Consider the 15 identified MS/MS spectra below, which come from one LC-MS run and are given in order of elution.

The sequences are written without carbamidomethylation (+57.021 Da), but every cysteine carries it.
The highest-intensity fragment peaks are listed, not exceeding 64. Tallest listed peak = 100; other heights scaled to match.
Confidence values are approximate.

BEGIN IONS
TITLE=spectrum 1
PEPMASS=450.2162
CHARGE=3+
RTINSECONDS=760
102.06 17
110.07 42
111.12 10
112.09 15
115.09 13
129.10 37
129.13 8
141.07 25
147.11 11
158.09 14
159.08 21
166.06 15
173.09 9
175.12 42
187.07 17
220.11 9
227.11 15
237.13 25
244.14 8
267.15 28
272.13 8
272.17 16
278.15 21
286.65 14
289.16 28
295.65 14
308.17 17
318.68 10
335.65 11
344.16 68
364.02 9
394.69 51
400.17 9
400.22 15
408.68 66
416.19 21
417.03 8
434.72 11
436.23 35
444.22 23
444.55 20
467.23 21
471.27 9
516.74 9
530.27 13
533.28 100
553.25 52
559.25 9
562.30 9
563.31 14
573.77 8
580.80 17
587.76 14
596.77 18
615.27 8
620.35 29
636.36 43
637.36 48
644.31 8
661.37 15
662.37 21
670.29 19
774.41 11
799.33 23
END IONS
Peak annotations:
immonium E	102.06
immonium R-NH3	112.09
y1-NH3	158.09
y1	175.12
b2-NH3	227.11
b2	244.14
y5^2	267.15
y3-NH3	272.13
b5^2	286.65
y3	289.16
b6-NH3^2	335.65
b6^2	344.16
b7-NH3^2	400.17
b7^2	408.68
b4	416.19
y4	436.23
p-H2O^3	444.22
p-NH3^3	444.55
y8^2	467.23
y5	533.28
y10^2	553.25
b10^2	559.25
b11^2	587.76
y6-H2O	644.31
b6-NH3	670.29
b7-NH3	799.33
Possible peptides:
#1 SRGDRDEPFGGR	0.99

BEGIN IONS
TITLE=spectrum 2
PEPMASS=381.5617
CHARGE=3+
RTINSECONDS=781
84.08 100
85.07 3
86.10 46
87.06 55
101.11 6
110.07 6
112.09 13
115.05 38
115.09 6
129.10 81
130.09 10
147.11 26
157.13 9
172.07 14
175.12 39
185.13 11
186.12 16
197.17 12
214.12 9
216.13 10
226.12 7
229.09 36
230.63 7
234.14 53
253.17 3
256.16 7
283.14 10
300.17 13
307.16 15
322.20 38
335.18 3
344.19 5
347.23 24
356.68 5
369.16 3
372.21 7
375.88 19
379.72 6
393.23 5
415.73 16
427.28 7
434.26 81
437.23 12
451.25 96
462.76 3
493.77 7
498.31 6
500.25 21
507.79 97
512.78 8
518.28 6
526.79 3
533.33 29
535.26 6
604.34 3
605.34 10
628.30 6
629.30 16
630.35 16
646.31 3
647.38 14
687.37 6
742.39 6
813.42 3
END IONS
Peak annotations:
immonium K-NH3	84.08
immonium L/I	86.10
a1	101.11
immonium R-NH3	112.09
y1	175.12
y3^2	230.63
int LAA	256.16
p-NH3^3	375.88
y7^2	415.73
y8^2	451.25
y9^2	507.79
y5-NH3	629.30
y6-NH3	742.39
y7-NH3	813.42
Possible peptides:
#1 KLAALGERER	0.90
Probable second peptide in the scan: GGNVSLSK, 2+, precursor 381.21. Ions: b2 115.05, y1 147.11, b3 229.09, y2 234.14, y3 347.23, y4 434.26, y5 533.33

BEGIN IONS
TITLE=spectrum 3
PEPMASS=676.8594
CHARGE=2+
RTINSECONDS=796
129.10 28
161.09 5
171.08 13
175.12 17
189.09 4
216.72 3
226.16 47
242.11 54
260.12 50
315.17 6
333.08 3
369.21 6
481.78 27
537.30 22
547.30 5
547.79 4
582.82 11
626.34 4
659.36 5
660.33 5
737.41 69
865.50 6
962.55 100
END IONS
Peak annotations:
a2	161.09
b2-H2O	171.08
y1	175.12
b2	189.09
int PK	226.16
b3-H2O	242.11
b3	260.12
y6^2	369.21
y8^2	481.78
y9^2	547.30
y10^2	582.82
y11^2	626.34
y6	737.41
y7	865.50
y8	962.55
Possible peptides:
#1 TSAMPKPTHNIR	0.99

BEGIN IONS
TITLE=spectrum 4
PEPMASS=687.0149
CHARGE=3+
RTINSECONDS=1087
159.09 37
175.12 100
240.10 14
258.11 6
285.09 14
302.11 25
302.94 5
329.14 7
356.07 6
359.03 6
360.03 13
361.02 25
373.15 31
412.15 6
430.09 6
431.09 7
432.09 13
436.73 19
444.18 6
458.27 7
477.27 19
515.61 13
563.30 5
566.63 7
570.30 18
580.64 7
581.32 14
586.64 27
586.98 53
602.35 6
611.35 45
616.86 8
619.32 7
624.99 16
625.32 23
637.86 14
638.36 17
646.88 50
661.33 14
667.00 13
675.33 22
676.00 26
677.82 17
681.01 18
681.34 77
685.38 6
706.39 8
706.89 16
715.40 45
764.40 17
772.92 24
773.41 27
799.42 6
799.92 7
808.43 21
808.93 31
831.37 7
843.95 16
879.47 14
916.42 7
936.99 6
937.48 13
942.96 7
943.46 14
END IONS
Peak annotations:
immonium W	159.09
y1	175.12
int DAA	258.11
b2	302.11
b3	373.15
b4	444.18
y19^3	586.64
y19^3 M+1	586.98
y13^2	611.35
y20^3	624.99
y20^3 M+1	625.32
y14-NH3^2	638.36
y14^2	646.88
p-H2O^3	681.01
p-NH3^3	681.34
y15-NH3^2	706.89
y15^2	715.40
y16-NH3^2	764.40
y16^2	772.92
y16^2 M+1	773.41
y17-H2O^2	799.42
y17-NH3^2	799.92
y17^2	808.43
y17^2 M+1	808.93
y18^2	843.95
y19^2	879.47
y20^2	936.99
b20^2	942.96
b20^2 M+1	943.46
Possible peptides:
#1 WDAAADHAGAAAAAPARPGRR	0.90

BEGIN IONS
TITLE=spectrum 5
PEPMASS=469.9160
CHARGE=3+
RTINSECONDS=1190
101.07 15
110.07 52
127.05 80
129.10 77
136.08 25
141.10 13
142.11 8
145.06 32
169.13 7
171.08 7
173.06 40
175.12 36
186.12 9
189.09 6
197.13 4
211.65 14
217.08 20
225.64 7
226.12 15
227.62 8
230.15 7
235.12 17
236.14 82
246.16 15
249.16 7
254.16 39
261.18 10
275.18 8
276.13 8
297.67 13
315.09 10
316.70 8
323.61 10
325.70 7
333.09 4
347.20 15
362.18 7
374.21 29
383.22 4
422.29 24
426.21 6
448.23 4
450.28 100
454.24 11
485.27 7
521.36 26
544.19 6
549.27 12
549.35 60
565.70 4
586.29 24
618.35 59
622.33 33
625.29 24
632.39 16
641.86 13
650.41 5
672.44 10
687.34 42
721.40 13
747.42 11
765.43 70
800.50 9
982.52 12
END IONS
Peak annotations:
immonium Q	101.07
a2	145.06
b2	173.06
y1	175.12
y4-NH3^2	227.62
y4^2	236.14
y2	246.16
y3	374.21
b4	426.21
int PRPV	450.28
y4-NH3	454.24
int PRPVV	549.35
y5	586.29
y11^2	618.35
b6	622.33
y6	687.34
b7	721.40
Possible peptides:
#1 GDPRPVVTDPQAR	0.99

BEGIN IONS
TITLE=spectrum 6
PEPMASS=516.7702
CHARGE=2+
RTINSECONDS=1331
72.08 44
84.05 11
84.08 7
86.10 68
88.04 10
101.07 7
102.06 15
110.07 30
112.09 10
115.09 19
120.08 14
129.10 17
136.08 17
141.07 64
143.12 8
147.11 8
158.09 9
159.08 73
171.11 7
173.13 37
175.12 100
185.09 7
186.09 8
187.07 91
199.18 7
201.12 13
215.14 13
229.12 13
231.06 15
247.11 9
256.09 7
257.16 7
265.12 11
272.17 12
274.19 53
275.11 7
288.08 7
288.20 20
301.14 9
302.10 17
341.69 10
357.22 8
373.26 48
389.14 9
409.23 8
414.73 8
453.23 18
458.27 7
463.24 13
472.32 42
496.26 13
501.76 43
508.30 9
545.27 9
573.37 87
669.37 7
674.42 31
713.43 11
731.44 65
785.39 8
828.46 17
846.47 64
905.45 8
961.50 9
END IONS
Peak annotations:
immonium V	72.08
immonium D	88.04
immonium R-NH3	112.09
y1-NH3	158.09
a2	159.08
int TV-CO	173.13
y1	175.12
b2	187.07
int TV	201.12
int DD	231.06
y2-NH3	257.16
y2	274.19
int DDG	288.08
b3	302.10
y7-H2O^2	357.22
y3	373.26
y8-H2O^2	414.73
y4	472.32
y5	573.37
y6	674.42
y7-H2O	713.43
y7	731.44
y8-H2O	828.46
y8	846.47
y9	961.50
Possible peptides:
#1 ADDGTTVVVR	0.99

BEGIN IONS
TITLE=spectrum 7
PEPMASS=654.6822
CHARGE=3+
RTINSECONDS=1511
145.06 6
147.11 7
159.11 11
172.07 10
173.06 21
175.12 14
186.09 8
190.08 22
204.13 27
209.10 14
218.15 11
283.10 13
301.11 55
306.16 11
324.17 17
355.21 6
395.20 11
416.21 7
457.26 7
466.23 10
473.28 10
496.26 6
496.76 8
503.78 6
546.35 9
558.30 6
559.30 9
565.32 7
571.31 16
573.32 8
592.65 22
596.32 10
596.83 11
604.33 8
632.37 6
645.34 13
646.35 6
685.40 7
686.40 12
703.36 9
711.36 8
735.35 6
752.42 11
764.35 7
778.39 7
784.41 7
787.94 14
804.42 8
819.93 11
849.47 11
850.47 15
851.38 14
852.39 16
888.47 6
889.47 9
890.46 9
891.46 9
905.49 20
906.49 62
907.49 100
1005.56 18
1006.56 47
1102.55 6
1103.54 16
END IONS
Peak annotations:
y1	147.11
a2	159.11
y2	218.15
b3-H2O	306.16
b3	324.17
y3	355.21
b4	395.20
y16^3	592.65
y11^2	596.83
y14-CH4SO^2	752.42
y14^2	784.41
y15-CH4SO^2	787.94
b15^2	804.42
y15^2	819.93
y16^2	888.47
Possible peptides:
#1 SVHAIM[+15.9949]DEVGTRVPVHAK	0.90

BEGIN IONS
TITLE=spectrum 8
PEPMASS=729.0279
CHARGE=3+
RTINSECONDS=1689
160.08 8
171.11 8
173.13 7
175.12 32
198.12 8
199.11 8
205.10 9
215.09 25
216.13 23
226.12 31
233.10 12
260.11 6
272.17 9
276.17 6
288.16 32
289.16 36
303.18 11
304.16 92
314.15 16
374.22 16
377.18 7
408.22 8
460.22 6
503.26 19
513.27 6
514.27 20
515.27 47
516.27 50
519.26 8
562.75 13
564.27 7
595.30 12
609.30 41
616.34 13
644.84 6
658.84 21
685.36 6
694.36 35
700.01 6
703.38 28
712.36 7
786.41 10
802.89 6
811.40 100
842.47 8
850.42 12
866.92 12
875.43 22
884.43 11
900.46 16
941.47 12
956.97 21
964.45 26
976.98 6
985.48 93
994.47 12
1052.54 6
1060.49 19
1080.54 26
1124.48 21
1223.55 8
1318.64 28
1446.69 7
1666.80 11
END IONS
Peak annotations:
y1	175.12
b2-H2O	198.12
b2-NH3	199.11
b2	216.13
y2	304.16
b5	564.27
b12^2	644.84
y18^3	700.01
y12^2	712.36
y14-NH3^2	802.89
y14^2	811.40
y15-NH3^2	866.92
y15^2	875.43
b17^2	941.47
y16^2	956.97
y17^2	985.48
y8	994.47
Possible peptides:
#1 SKGYQPTTATRPFPYADER	0.99

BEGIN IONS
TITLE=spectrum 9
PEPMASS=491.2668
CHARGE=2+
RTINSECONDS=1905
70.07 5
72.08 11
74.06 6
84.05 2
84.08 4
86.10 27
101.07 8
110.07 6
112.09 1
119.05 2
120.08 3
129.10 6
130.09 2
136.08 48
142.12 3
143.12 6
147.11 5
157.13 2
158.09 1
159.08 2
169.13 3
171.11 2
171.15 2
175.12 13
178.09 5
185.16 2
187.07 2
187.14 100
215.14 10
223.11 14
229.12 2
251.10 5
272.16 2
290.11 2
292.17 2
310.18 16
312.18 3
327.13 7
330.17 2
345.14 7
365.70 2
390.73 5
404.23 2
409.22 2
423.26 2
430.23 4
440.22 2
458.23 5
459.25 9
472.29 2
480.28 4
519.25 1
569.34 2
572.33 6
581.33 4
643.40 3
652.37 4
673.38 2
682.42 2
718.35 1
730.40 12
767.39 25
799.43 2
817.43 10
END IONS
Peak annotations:
a1	74.06
immonium K-NH3	84.08
immonium L/I	86.10
y1-H2O	129.10
y1-NH3	130.09
immonium Y	136.08
int GI-CO	143.12
y1	147.11
int TG	159.08
int GI	171.11
int DA	187.07
a2	187.14
b2	215.14
int ID	229.12
int TGI	272.16
y2-H2O	292.17
y2	310.18
b3	330.17
int DATG	345.14
y3	423.26
y4	480.28
y5	581.33
y6	652.37
y7	767.39
Possible peptides:
#1 TIDATGIYK	0.99

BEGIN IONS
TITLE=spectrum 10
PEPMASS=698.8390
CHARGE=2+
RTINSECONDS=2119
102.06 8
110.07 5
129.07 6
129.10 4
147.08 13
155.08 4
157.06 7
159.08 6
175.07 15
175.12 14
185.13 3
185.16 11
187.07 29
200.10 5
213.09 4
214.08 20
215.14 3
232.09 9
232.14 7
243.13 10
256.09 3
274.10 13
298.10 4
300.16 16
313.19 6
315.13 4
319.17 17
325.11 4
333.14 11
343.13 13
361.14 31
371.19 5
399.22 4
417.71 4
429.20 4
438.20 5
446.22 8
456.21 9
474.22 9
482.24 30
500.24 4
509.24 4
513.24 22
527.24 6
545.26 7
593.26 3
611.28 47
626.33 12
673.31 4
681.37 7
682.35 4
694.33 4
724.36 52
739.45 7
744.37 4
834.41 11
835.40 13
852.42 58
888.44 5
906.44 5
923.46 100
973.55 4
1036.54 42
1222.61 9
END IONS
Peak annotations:
immonium E	102.06
a2	147.08
b2-H2O	157.06
int GE-CO	159.08
b2	175.07
y1	175.12
int LA	185.13
int GE	187.07
int AQ	200.10
b3-H2O	214.08
int EL-CO	215.14
b3	232.09
y2	232.14
int EL	243.13
int SGE-H2O	256.09
int SGE	274.10
int GEL	300.16
int LAQ	313.19
y3	319.17
a4	333.14
b4-H2O	343.13
b4	361.14
int QIE	371.19
y7-H2O^2	417.71
a5	446.22
b5-H2O	456.21
b5	474.22
y4	482.24
b6-H2O	527.24
b6	545.26
y5-H2O	593.26
y5	611.28
b7	673.31
y6	724.36
y7-H2O	834.41
y7-NH3	835.40
y7	852.42
y8-NH3	906.44
y8	923.46
y9	1036.54
y11	1222.61
Possible peptides:
#1 SSGELAQIEYSGR	0.99

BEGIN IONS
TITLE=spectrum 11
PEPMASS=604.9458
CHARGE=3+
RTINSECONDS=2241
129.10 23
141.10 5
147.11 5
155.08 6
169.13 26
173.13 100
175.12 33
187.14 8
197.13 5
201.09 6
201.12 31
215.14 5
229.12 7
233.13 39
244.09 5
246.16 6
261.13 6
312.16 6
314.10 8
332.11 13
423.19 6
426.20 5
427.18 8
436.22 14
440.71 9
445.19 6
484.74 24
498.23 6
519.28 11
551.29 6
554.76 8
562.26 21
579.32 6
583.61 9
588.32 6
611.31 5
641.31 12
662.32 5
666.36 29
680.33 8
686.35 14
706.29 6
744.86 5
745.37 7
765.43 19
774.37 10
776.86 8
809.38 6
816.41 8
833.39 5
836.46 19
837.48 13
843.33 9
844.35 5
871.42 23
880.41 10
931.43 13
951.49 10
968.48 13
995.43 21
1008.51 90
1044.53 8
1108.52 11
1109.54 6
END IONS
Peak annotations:
y1-H2O	129.10
y1	147.11
b2-CH4SO	197.13
a2	233.13
b2	261.13
b3-CH4SO	312.16
y3	423.19
b4-CH4SO	427.18
y7^2	440.71
y8^2	498.23
y4	551.29
y9^2	554.76
p-CH4SO^3	583.61
y10^2	611.31
b6-CH4SO	641.31
y5-H2O	662.32
y5	680.33
y13^2	776.86
y6	809.38
y7-CH4SO	816.41
y14^2	833.39
y7	880.41
y8	995.43
y9-CH4SO	1044.53
y9	1108.52
Possible peptides:
#1 M[+15.9949]IDDTLLDAEEKM[+15.9949]EK	0.99

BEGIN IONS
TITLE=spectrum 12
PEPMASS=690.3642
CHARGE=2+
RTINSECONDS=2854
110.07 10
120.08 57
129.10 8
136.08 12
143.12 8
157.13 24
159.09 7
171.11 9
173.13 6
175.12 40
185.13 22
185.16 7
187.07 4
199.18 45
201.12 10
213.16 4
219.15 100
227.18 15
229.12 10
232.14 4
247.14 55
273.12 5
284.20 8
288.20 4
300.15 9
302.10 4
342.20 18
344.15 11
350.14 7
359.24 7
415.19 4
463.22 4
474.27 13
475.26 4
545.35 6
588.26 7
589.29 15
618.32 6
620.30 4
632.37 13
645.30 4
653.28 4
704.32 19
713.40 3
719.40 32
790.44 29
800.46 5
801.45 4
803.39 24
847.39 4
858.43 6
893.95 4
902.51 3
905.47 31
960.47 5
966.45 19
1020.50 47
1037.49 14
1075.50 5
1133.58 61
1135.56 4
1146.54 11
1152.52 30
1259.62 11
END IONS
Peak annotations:
immonium F	120.08
int VA-CO	143.12
int AI-CO	157.13
int VA	171.11
y1	175.12
int AI	185.13
int VL-CO	185.16
int DA	187.07
int LD-CO	201.12
int VL	213.16
a2	219.15
int LD	229.12
b2	247.14
int VAI	284.20
y2	288.20
int DDA	302.10
y3	359.24
y5	545.35
y6	632.37
y7	719.40
y8	790.44
y9	905.47
y10	1020.50
y11	1133.58
Possible peptides:
#1 FVLDDASSSVAIR	0.99

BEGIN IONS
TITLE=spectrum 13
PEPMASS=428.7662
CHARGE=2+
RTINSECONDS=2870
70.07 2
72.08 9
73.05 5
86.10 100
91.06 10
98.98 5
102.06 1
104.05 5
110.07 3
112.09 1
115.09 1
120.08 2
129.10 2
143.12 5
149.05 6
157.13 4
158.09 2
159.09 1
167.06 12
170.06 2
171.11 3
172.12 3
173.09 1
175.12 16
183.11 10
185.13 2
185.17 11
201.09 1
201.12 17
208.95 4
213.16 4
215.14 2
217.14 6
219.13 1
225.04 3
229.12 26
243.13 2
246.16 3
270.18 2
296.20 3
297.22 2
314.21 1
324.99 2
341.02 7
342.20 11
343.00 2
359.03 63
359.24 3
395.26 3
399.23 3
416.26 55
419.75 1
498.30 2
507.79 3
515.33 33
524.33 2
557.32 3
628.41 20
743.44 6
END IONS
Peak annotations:
immonium V	72.08
immonium L/I	86.10
immonium R-NH3	112.09
int GL-CO	143.12
int LA-CO	157.13
y1-NH3	158.09
int GL	171.11
y1	175.12
int LA	185.13
int LV-CO	185.17
a2	201.12
int LV	213.16
b2	229.12
y2	246.16
int LVG	270.18
a3	314.21
b3	342.20
y3	359.24
y4-NH3	399.23
y4	416.26
y5-NH3	498.30
y5	515.33
y6	628.41
y7	743.44
Possible peptides:
#1 LDLVGLAR	0.99

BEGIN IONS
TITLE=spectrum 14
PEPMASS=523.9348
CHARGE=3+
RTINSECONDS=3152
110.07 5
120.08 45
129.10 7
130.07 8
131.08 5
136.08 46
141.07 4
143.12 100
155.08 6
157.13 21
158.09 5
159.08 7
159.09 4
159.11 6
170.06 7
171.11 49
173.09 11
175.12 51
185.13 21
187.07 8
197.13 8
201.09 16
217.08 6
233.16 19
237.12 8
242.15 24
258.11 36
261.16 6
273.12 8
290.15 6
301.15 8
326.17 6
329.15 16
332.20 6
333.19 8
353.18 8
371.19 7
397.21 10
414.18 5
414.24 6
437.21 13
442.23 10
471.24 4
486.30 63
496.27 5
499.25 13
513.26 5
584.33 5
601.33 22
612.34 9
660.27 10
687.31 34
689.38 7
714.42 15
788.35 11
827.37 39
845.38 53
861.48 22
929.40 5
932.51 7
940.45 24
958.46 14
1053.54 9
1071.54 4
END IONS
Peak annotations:
immonium F	120.08
int GT-CO	131.08
immonium Y	136.08
int GT-H2O	141.07
a2	143.12
int AL-CO	157.13
y1-NH3	158.09
int GT	159.08
b2	171.11
int AE-CO	173.09
y1	175.12
int AL	185.13
int EG	187.07
int AE	201.09
b3	242.15
int AEG	258.11
y2-NH3	273.12
y2	290.15
int AEGA	329.15
b4-H2O	353.18
b4	371.19
y3	437.21
b6	499.25
b7	612.34
y5	687.31
y7-H2O	827.37
y7	845.38
y8-H2O	940.45
y8	958.46
y9-H2O	1053.54
y9	1071.54
Possible peptides:
#1 AVAEGALLGTYSFDR	0.99

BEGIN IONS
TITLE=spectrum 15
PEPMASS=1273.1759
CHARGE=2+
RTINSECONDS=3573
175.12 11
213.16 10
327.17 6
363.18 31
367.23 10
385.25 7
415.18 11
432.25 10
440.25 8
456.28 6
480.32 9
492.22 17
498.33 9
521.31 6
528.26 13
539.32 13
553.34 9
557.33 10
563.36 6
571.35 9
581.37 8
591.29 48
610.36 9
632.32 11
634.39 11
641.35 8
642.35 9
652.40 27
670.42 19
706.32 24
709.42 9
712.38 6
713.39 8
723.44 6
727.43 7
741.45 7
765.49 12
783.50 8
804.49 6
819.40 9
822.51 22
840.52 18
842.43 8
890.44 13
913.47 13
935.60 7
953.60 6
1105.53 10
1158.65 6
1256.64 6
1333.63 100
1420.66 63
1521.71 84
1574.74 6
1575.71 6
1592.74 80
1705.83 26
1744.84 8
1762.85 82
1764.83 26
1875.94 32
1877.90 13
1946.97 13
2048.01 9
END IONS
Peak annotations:
y1	175.12
b2	213.16
y3	363.18
b5-H2O	480.32
y4	492.22
b5	498.33
b6-H2O	581.37
y5	591.29
b7-H2O	652.40
b7	670.42
y6	706.32
b8-H2O	765.49
b8	783.50
y7	819.40
b9-H2O	822.51
b9	840.52
y8	890.44
b10-H2O	935.60
b10	953.60
y10	1105.53
y12	1333.63
y13	1420.66
y14	1521.71
y15-H2O	1574.74
y15-NH3	1575.71
y15	1592.74
y16	1705.83
y17-H2O	1744.84
y17	1762.85
y18	1875.94
y19	1946.97
y20	2048.01
Possible peptides:
#1 VLLTATALGLATSPMSQAIDVEGMR	0.99

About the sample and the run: The sample analysed here came from Frankia alni ACN14a. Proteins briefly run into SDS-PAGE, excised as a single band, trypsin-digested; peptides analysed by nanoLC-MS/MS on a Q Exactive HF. enzyme=trypsin.